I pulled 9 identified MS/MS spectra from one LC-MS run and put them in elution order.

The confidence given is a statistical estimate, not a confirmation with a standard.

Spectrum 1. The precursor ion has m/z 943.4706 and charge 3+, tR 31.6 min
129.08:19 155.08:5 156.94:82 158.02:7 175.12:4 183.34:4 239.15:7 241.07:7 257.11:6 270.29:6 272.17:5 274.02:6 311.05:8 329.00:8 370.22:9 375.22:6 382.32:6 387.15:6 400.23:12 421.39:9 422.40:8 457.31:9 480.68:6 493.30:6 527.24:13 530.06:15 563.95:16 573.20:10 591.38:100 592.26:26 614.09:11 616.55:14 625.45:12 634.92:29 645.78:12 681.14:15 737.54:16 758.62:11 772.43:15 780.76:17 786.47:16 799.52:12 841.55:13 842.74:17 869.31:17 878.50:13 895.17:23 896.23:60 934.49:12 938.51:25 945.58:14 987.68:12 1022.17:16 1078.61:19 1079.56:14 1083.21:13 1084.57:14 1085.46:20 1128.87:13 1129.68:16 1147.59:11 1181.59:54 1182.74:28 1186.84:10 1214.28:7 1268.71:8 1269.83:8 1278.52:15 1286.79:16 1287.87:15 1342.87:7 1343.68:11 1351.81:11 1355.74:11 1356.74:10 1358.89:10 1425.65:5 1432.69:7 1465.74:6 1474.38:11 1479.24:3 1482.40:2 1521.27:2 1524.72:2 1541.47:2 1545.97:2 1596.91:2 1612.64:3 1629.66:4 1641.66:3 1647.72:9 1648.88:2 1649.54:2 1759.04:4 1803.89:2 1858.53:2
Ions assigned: y3 = 400.23; y7 = 799.52; y10 = 1084.57; y11 = 1181.59; y12 = 1268.71; y12++ = 634.92; y13 = 1355.74; y15 = 1596.91; y16++ = 842.74; y20++ = 1022.17; y21++ = 1078.61; y23++ = 1186.84; y25++ = 1286.79; b2 = 257.11; b4 = 457.31; b7 = 786.47; b10++ = 530.06; b11++ = 573.20; b13++ = 681.14; b14++ = 737.54; b15++ = 780.76; b16 = 1647.72; y3-H2O = 382.32; b2-H2O = 239.15; b3-NH3 = 311.05; y1-H2O or b2++ = 129.08; y11++ or y17+++ = 591.38; y9 or b9 = 987.68; y11 isotope = 1182.74; y13 isotope = 1356.74; b16 isotope = 1648.88
Ranked matches:
* KQAEDTISNASSQLSSPPTSPQSSPRK	0.99

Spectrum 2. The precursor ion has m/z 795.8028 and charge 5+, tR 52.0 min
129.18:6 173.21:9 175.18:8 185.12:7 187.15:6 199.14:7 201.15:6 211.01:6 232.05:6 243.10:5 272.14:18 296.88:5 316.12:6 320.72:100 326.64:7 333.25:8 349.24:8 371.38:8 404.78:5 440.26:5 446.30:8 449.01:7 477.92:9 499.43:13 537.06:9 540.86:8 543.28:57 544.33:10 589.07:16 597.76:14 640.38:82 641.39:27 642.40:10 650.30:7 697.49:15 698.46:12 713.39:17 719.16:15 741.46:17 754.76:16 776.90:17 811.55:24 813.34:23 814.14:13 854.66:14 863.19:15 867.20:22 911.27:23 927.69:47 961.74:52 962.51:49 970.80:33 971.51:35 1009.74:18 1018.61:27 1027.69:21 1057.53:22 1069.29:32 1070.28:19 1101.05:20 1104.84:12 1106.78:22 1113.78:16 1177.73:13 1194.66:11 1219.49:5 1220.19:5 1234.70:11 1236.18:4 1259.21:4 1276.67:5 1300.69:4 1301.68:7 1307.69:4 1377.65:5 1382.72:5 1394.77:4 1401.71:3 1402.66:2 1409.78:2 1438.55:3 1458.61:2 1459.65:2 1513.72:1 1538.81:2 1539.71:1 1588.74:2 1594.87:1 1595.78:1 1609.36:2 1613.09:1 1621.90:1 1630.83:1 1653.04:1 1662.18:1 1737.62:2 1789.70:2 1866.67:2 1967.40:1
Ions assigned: y1 = 175.18; y2 = 232.05; y3 = 333.25; y4 = 446.30; y5 = 543.28; y5++ = 272.14; y6 = 640.38; y6++ = 320.72; y7 = 741.46; y11 = 1057.53; y12 = 1194.66; y12++ = 597.76; y13 = 1307.69; y14 = 1394.77; y15++ = 754.76; y16 = 1621.90; y16++ = 811.55; y18++ = 911.27; y19++ = 961.74; b4 = 499.43; b6 = 697.49; b6++ = 349.24; b9++ = 477.92; b13 = 1300.69; b14 = 1401.71; b15 = 1538.81; b17++ = 863.19; b18++ = 927.69; b19++ = 970.80; b20++ = 1027.69; b21+++ = 719.16; b22++ = 1113.78; b23++ = 1177.73; b24++ = 1234.70; y3-NH3 = 316.12; y14-NH3 = 1377.65; b21-H2O++ = 1069.29; a2 = 187.15; b16++ or y24+++ = 813.34; y5 isotope = 544.33; y6 isotope = 641.39; b14 isotope = 1402.66; b15 isotope = 1539.71
Ranked matches:
* LTRQPTAEGSGSDTHSVESLTAQNLSLHSGTATPPLTGR	0.99

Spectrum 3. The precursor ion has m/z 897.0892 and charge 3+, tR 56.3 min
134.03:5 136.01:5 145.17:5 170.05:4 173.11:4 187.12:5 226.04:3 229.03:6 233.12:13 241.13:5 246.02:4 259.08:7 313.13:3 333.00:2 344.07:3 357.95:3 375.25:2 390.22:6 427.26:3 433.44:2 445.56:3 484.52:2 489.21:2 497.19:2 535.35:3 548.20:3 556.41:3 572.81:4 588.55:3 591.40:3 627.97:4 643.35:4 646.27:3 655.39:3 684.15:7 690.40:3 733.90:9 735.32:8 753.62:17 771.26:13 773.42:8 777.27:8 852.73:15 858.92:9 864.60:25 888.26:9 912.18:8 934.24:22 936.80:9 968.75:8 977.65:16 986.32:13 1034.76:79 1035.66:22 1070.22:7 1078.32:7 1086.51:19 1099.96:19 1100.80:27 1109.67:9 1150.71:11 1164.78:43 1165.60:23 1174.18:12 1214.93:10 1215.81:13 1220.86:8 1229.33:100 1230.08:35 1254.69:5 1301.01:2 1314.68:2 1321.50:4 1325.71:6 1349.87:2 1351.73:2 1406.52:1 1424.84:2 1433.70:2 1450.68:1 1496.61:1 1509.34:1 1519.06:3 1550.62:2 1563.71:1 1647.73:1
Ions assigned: y1 = 134.03; y2 = 233.12; y8 = 986.32; b2 = 173.11; b7 = 773.42; b11++ = 591.40; b14++ = 753.62; b17++ = 934.24; b18++ = 977.65; b19++ = 1034.76; b20++ = 1099.96; b20+++ = 733.90; b21++ = 1164.78; b22++ = 1229.33; y3-H2O = 344.07; b18-H2O++ = 968.75; a2 = 145.17; imm(Y) = 136.01
Ranked matches:
* TAPERFAPPVDRPAPTYSNMEEVD	0.99

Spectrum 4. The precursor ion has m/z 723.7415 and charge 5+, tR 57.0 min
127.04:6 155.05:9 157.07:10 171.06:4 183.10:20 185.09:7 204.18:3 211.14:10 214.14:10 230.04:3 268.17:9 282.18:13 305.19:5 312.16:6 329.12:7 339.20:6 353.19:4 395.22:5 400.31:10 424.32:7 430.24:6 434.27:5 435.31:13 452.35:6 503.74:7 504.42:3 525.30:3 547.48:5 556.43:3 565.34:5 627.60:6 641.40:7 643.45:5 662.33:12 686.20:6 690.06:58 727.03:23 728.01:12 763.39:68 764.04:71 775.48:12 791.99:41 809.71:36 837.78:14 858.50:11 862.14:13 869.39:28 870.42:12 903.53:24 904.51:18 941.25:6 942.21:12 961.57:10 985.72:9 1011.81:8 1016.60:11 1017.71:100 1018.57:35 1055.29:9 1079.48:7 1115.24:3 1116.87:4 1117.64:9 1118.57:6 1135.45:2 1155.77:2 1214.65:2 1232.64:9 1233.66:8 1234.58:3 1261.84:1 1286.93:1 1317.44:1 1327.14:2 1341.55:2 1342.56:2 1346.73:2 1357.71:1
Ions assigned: y4 = 400.31; y6 = 643.45; y8 = 869.39; y9++ = 503.74; y10 = 1135.45; y13++ = 727.03; y18++ = 961.57; y18+++ = 641.40; y25+++ = 942.21; y27+++ = 1017.71; y28+++ = 1055.29; b2 = 171.06; b3 = 268.17; b5 = 452.35; b6 = 565.34; b7 = 662.33; y1-H2O = 157.07; y2-H2O = 214.14; b5-H2O = 434.27; b6-H2O = 547.48; b19-H2O++ = 1016.60; a4 = 353.19; a5 = 424.32; a8 = 763.39; y19++ or y27-H2O+++ = 1011.81; y8 isotope = 870.42
Ranked matches:
* LGPLALPEDHYERTTPDGSIGEMEHPENEPAGR	0.98

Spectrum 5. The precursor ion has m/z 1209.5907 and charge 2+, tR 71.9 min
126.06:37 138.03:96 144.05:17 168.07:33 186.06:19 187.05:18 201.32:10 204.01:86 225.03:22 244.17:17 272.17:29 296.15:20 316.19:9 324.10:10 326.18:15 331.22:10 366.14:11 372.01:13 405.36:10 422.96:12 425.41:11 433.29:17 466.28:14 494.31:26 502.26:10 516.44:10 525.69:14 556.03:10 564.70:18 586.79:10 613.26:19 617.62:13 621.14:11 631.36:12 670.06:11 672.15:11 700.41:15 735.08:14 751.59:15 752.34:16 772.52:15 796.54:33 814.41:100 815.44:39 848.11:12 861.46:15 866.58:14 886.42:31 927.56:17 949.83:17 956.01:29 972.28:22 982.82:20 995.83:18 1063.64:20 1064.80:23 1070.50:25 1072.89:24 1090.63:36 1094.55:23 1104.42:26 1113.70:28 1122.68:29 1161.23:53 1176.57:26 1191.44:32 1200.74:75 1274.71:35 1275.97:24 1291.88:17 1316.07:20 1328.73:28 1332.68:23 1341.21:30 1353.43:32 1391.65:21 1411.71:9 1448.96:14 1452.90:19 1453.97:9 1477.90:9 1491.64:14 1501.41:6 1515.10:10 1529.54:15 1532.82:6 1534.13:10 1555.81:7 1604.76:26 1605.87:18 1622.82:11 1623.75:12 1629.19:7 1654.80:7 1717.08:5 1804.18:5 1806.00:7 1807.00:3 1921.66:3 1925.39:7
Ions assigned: y7 = 814.41; y8 = 927.56; y9 = 1090.63; y11 = 1332.68; y13 = 1532.82; y16 = 1806.00; b2 = 225.03; b6 = 613.26; b9 = 886.42; b13 = 1328.73; b14 = 1491.64; b15 = 1604.76; b5-H2O = 466.28; b7 or y6-NH3 = 700.41; precursor-H2O++ = 1200.74; y7 isotope = 815.44; b15 isotope = 1605.87; y16 isotope = 1807.00
Ranked matches:
* HSSATESADSIEIYIPEAQTRL	0.90

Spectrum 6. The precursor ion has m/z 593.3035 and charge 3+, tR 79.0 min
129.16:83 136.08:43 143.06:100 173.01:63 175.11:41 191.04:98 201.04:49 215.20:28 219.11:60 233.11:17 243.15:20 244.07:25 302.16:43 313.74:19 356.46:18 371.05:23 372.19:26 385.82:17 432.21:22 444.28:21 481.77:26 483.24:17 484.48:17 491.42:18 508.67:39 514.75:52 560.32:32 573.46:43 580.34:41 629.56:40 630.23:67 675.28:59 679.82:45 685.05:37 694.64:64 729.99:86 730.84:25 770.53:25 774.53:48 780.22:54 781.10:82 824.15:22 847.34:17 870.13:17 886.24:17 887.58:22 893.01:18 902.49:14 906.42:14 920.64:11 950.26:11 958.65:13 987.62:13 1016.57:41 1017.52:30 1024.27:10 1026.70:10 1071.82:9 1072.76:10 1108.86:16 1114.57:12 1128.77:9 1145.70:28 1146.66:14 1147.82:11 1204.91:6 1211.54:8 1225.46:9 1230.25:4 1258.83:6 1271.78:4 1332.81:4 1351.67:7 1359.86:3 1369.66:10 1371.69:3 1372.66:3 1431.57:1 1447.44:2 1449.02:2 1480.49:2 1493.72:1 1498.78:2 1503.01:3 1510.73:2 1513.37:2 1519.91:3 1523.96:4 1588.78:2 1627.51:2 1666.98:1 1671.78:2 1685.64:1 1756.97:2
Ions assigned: y1 = 175.11; y4 = 432.21; y5 = 560.32; y6 = 675.28; y7 = 774.53; y8 = 887.58; y8++ = 444.28; y9 = 1016.57; y9++ = 508.67; y10 = 1145.70; y10++ = 573.46; y11 = 1258.83; y11++ = 630.23; y12++ = 694.64; y13++ = 729.99; y14++ = 780.22; b2 = 219.11; b2-H2O = 201.04; b3-H2O = 302.16; a2 = 191.04; y9 isotope = 1017.52; y10 isotope = 1146.66
Ranked matches:
* SMTAELEELVDKASVR	0.99

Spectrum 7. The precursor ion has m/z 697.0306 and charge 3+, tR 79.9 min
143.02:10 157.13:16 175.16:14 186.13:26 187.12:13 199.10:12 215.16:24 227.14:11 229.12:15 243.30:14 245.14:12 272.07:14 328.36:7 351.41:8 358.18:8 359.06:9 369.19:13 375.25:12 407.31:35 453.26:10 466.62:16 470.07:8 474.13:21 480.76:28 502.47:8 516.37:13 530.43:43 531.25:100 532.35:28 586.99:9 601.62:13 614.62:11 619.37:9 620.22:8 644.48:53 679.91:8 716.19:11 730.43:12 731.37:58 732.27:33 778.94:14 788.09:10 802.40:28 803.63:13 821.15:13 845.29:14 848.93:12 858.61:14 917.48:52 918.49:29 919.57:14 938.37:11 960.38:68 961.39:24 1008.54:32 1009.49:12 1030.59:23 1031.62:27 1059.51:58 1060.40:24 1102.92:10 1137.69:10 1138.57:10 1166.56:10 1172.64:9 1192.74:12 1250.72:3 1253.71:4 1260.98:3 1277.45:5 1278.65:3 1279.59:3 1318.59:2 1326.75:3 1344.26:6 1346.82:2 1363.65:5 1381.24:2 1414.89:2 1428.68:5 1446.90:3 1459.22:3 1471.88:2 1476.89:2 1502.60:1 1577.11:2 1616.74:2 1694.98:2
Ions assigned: y1 = 175.16; y3 = 375.25; y4 = 474.13; y5 = 531.25; y7 = 731.37; y8 = 802.40; y9 = 917.48; y10 = 1030.59; b6 = 716.19; b7++ = 407.31; b8 = 960.38; b8++ = 480.76; b9 = 1059.51; b9++ = 530.43; b10 = 1172.64; b10++ = 586.99; b12++ = 679.91; y1-H2O = 157.13; y2-NH3 = 245.14; y3-NH3 = 358.18; b13-NH3 = 1428.68; b16-H2O++ = 848.93; b11++ or y6 = 644.48; y5 isotope = 532.35; y7 isotope = 732.27; y9 isotope = 918.49; b8 isotope = 961.39; b9 isotope = 1060.40
Ranked matches:
* SMERDPPFVLDASLGVISR	0.99

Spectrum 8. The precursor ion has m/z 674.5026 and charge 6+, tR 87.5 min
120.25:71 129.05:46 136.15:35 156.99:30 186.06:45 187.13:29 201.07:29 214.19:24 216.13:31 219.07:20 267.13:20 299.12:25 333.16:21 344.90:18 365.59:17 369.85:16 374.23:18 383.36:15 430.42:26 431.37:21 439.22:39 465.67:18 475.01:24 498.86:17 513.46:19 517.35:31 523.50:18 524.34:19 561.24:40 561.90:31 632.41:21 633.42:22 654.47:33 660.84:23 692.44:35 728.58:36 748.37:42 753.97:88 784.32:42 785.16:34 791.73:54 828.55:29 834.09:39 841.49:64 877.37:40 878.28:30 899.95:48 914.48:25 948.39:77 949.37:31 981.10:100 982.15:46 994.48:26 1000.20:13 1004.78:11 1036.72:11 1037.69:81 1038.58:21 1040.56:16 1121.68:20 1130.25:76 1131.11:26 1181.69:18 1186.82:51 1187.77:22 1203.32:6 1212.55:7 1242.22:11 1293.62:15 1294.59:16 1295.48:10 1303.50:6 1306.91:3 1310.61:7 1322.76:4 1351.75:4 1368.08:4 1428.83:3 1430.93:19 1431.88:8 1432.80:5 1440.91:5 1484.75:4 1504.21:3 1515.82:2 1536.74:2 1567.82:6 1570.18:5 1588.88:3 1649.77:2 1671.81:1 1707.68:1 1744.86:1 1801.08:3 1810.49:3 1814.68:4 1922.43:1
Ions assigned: y4 = 517.35; y5 = 632.41; y8 = 994.48; y10 = 1293.62; y11 = 1430.93; y12 = 1567.82; y15++ = 981.10; y16++ = 1037.69; y18++ = 1130.25; y18+++ = 753.97; y19++ = 1186.82; y19+++ = 791.73; y21++ = 1294.59; y22++ = 1368.08; b6 = 748.37; b7 = 877.37; b7++ = 439.22; b8 = 948.39; b8++ = 475.01; b9++ = 524.34; b13++ = 728.58; b23++ = 1306.91; b27+++ = 1040.56; y1-H2O = 156.99; b26-H2O++ = 1515.82; y13++ or y20+++ = 834.09; imm(F) = 120.25; imm(Y) = 136.15; b8 isotope = 949.37
Ranked matches:
* FRQDSNEAVGGFFSQIGQLYMVHHLWAYKDLQTR	0.99

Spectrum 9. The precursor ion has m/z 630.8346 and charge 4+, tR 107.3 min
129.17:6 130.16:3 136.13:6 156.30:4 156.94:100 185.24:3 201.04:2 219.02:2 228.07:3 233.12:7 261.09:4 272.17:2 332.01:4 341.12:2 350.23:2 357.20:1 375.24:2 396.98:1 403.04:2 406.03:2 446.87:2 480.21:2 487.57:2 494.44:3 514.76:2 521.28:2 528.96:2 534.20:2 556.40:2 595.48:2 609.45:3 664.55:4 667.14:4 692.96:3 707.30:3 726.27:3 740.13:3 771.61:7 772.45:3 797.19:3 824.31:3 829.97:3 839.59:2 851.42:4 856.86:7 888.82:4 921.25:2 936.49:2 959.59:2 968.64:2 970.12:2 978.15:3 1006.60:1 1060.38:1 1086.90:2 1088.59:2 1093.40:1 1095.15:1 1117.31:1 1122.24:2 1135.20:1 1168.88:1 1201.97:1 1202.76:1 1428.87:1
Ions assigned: y7 = 959.59; y8 = 1088.59; y12++ = 771.61; y15++ = 921.25; y16++ = 978.15; b2 = 261.09; b3 = 332.01; b4 = 403.04; a2 = 233.12; imm(Y) = 136.13
Ranked matches:
* LFAAYNEGIINLLEKYFDMKK	0.99

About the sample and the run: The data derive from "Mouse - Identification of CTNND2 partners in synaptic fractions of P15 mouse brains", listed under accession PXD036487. Sample source (organism): Mus musculus. Brain subcellular fractionation gave CHAPS-solubilised synaptic membranes; co-IP used anti-CTNND2 or IgG cross-linked to protein G magnetic beads; on-bead trypsin/LysC digestion; C18 StageTip desalting; LC-MS/MS on an Orbitrap Fusion. Sample conditions: strain: Swiss; material: brain synaptic membrane fraction; time: postnatal day 15. Peptides were produced with trypsin as the protease. These are HCD spectra acquired on Orbitrap Fusion. Fragment tolerance: 0.5 m/z.